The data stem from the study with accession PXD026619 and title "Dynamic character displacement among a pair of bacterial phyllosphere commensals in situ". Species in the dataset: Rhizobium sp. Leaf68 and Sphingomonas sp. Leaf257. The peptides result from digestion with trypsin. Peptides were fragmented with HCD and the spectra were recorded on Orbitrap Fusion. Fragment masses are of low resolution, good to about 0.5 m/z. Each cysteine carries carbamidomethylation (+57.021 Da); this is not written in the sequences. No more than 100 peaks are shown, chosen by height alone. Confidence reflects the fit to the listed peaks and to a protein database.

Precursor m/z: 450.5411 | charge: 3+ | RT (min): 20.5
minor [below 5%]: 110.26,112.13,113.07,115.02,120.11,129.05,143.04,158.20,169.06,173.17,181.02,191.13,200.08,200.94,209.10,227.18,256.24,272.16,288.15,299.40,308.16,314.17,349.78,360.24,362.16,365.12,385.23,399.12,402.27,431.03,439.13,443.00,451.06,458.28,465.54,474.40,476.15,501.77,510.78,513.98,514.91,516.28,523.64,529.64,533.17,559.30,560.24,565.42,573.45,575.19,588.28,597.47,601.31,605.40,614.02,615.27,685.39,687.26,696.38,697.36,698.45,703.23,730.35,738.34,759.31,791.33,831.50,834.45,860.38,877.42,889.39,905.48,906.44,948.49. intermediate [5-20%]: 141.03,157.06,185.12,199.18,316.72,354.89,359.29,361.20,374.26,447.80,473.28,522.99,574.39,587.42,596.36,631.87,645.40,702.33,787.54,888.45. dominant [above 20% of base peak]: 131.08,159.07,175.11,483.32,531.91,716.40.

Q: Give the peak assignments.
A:
175.11  y1 +R
361.20  y3 +GE
476.15  y4 +D
374.26  y6++ +DR
447.80  y7++ +F
483.32  y8++ +A
531.91  y9++ +P
354.89  y9+++
596.36  y10++ +E
631.87  y11++ +A
159.07  b2 +SA
288.15  b3 +E
157.06  y1-H2O
587.42  y10-H2O++
141.03  b2-H2O
131.08  a2
316.72  y5++ or y8-H2O+++
120.11  immonium F
362.16  y3 isotope

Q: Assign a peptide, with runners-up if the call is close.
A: SAEPAFDRDGER (confidence 99%)

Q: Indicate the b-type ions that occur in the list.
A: b2 and b3.

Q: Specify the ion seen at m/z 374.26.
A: The peak at m/z 374.26 is assigned to y6++, which represents the last 6 residues (DRDGER), charge 2+.

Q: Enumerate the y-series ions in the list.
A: y1, y3, y4, y6, y7, y8, y9, y10 and y11.

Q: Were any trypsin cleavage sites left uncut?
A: Yes, 1; the enzyme did not cut after R8.